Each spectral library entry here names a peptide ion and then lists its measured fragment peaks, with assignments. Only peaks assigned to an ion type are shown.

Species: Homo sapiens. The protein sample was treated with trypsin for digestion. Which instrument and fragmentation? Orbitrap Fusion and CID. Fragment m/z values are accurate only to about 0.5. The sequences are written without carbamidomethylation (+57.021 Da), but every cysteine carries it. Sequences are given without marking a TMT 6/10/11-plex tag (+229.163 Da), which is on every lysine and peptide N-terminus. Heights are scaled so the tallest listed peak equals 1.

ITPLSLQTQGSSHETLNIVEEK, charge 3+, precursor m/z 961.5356
444.3/0.32 <b2>
505.3/0.37 <y2>
616.4/0.27 <y3-H2O>
634.3/0.50 <y3>
733.5/0.62 <y4>
836.6/0.47 <y13^2+>
846.5/0.37 <y5>
855.2/1.00 <b14^2+>
905.8/0.36 <b15^2+>
1075.9/0.91 <b18^2+>
1083.7/0.30 <b8>
1125.5/0.72 <b19^2+>
1174.8/0.89 <y8>
1175.8/0.83 <y8 isotope>
1211.9/0.50 <b9>
1285.7/0.32 <y9-H2O>
1303.8/0.53 <y9>
1304.8/0.49 <y9 isotope>
Probability: 99%

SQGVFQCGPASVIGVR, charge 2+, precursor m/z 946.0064
331.3/0.21 <y3>
417.2/0.25 <a2>
502.3/0.60 <b3>
573.4/0.36 <a4>
601.3/0.78 <b4>
748.5/0.98 <b5>
848.5/0.31 <a6>
855.5/0.68 <y9>
856.6/0.18 <y9 isotope>
876.5/1.00 <b6>
1015.6/0.97 <y10>
1018.5/0.25 <b7-H2O>
1036.5/0.49 <b7>
1093.5/0.33 <b8>
1125.7/0.22 <y11-H2O>
1143.6/0.62 <y11>
1144.8/0.20 <y11 isotope>
1290.8/0.97 <y12>
1291.7/0.36 <y12 isotope>
1348.7/0.36 <b11>
1389.9/0.21 <y13>
1446.9/0.33 <y14>
1447.9/0.29 <y14 isotope>
1560.8/0.35 <b13>
1574.9/0.25 <y15>
1717.0/0.27 <b15>
Probability: 99%

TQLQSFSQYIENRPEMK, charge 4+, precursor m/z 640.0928
502.4/0.36 <y6^2+>
507.3/0.09 <y2>
572.3/0.12 <b3>
575.2/0.11 <b8^2+>
623.5/1.00 <y8^2+>
657.0/0.93 <b9^2+>
700.4/0.10 <b4>
705.0/0.86 <y9^2+>
713.5/0.31 <b10^2+>
733.5/0.19 <y4>
768.9/0.20 <y10^2+ or b11-H2O^2+>
778.1/0.15 <b11^2+>
787.5/0.15 <b5>
812.6/0.71 <y11^2+>
886.2/0.14 <y12^2+>
913.1/0.11 <b13^2+>
929.4/0.11 <y13^2+>
934.5/0.17 <b6>
1149.6/0.09 <b8>
Probability: 99%

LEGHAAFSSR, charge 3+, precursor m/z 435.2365
175.1/0.09 <y1>
319.8/0.41 <y6^2+>
333.7/1.00 <b4^2+>
404.8/0.23 <b6^2+>
417.0/0.78 <y8^2+>
472.4/0.23 <b2 or y9-H2O^2+>
496.3/0.24 <y4>
529.3/0.21 <b3>
567.3/0.38 <y5>
568.3/0.09 <y5 isotope>
638.3/0.38 <y6>
Probability: 95%

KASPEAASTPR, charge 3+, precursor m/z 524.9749
255.1/0.17 <y2-NH3>
373.3/1.00 <y3>
374.1/0.17 <y3 isotope>
415.0/0.16 <y8^2+>
460.2/0.14 <y4>
486.2/0.65 <b5^2+>
493.6/0.22 <y10^2+>
519.3/0.74 <precursor-H2O^3+>
557.6/0.45 <b7^2+>
601.0/0.16 <b8^2+>
602.2/0.50 <y6>
603.3/0.23 <y6 isotope>
642.6/0.21 <b9-H2O^2+>
699.9/0.24 <b10^2+>
828.4/0.37 <y8>
829.4/0.21 <y8 isotope>
Probability: 95%